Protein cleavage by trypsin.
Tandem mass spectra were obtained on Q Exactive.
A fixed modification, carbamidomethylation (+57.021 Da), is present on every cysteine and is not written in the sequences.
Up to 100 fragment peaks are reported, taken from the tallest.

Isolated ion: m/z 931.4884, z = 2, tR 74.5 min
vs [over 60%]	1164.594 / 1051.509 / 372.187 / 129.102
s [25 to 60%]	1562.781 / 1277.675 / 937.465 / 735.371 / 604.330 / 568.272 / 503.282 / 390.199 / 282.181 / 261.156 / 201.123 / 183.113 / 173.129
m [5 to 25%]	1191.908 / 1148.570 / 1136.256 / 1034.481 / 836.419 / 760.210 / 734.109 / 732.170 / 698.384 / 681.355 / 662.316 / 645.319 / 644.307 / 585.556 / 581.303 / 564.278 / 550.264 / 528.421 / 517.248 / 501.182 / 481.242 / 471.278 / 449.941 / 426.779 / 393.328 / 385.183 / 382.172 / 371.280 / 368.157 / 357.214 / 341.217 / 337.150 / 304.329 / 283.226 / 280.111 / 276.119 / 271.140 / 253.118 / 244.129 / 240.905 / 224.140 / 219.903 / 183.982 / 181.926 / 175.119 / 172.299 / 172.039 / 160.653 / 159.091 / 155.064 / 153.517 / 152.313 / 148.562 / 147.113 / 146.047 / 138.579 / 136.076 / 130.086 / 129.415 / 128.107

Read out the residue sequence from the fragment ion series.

Precursor m/z 931.4884 at 2+ works out to 1860.962 Da neutral mass.

We read the y series from the C-terminus, starting from water plus a proton (19.018):
y1 147.113: +128.095 = K
y2 261.156: +114.043 = N
y3 390.199: +129.043 = E
y4 503.282: +113.083 = L/I
y5 604.330: +101.048 = T
y6 735.371: +131.041 = M
y7 836.419: +101.048 = T
y8 937.465: +101.046 = T
y9 1051.509: +114.044 = N
y10 1164.594: +113.085 = L/I
y11 1277.675: +113.081 = L/I
y? 1562.781: +285.106 = an unassigned stretch
Intact peptide (MH+) less the final y ion: 299.19 = an unassigned stretch

We read the b series from the N-terminus, starting from a proton (1.007):
b2 201.123: +200.116 = a gap that could be L/I + S, or T + V
b? 357.214: +156.091 = a gap that could be R, or G + V
b? 698.384: +341.170 = an unassigned stretch

Across the two ladders, b 201.123 to the complement of y 1562.781: 99.07 = V
Across the two ladders, b 357.214 to the complement of y 1562.781: 57.02 = G
Across the two ladders, b 357.214 to the complement of y 1277.675: 228.09 = a gap that could be M + P, or N + N

Together the steps give [gap 200.116]VG[gap 228.09]LLNTTMTLENK, with each open stretch written as its mass. L is written for L/I.

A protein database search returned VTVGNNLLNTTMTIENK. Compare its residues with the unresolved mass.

200.116 Da is VT, whose residues add up to 200.116.
228.09 Da is NN, whose residues add up to 228.086.
The whole peptide comes to 1860.962 Da, against 1860.962 measured.

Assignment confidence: confident, 99%
Fragment assignments: 129.102 y1-H2O; 130.086 y1-NH3; 147.113 y1; 173.129 a2; 183.113 b2-H2O; 201.123 b2; 244.129 y2-NH3; 261.156 y2; 271.140 internal-VGN; 282.181 b3-H2O; 341.217 internal-NLL; 357.214 b4; 372.187 y3-H2O; 385.183 internal-VGNN; 390.199 y3; 503.282 y4; 517.248 y9-H2O^2+; 568.272 b6-NH3; 604.330 y5; 681.355 b7-NH3; 698.384 b7; 735.371 y6; 836.419 y7; 937.465 y8; 1034.481 y9-NH3; 1051.509 y9; 1164.594 y10; 1277.675 y11; 1562.781 y14